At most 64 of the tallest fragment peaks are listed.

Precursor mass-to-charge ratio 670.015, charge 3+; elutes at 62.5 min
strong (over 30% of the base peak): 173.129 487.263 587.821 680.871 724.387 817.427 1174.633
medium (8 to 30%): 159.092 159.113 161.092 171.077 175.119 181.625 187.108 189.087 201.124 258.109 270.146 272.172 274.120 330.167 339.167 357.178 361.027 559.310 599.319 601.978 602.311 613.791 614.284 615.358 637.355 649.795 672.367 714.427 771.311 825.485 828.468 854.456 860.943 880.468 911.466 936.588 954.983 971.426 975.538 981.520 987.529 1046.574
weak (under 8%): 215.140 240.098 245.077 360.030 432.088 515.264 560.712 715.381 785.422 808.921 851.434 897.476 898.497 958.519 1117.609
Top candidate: VSTSWSSVGAAFNVKPQSR (prob. 99%)
Modified residues: none
Formula: C88H138N26O28
Intensity explained: 63%
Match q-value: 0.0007
From protein: Mitochondrial intermediate peptidase (Mipep, G3H8R2)
Residues: 41-59
Organism: Cricetulus griseus
Residues the ladder does not order: P16-S18
Peaks accounted for: y14 2+ = 724.39, y4 = 487.26, y11 2+ = 587.82, y13 2+ = 680.87, y15 2+ = 817.43, y11 = 1174.63, y16 2+ = 860.94, y5 = 615.36, y8 = 975.54, y12 2+ = 637.36, y9 = 1046.57, y17 2+ = 911.47, imm. W = 159.09, y7 = 828.47, b3-H2O = 270.15, y18 2+ = 954.98, b2 = 187.11, y1 = 175.12, a2 = 159.11, b4-H2O = 357.18, internal-ST-H2O = 171.08, internal-SW = 274.12, internal-ST = 189.09, y6 = 714.43, internal-ST-CO = 161.09, y10 2+ = 559.31, y8-NH3 = 958.52, y15-NH3 2+ = 808.92, y10 = 1117.61, y14-H2O 2+ = 715.38

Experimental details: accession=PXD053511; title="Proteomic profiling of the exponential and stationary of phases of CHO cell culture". Source species: Cricetulus griseus. Recorded for this sample: strain: CHO-K1GS (non-antibody producing); material: cell pellet; medium: CD FortiCHO with 4 mM L-glutamine; treatment: cycloheximide before harvest; dose: 100 µg/ml for 5 min; time: 96 h (exponential phase). Proteolysis was carried out with trypsin. The instrument was Orbitrap Eclipse, and the fragmentation method was HCD.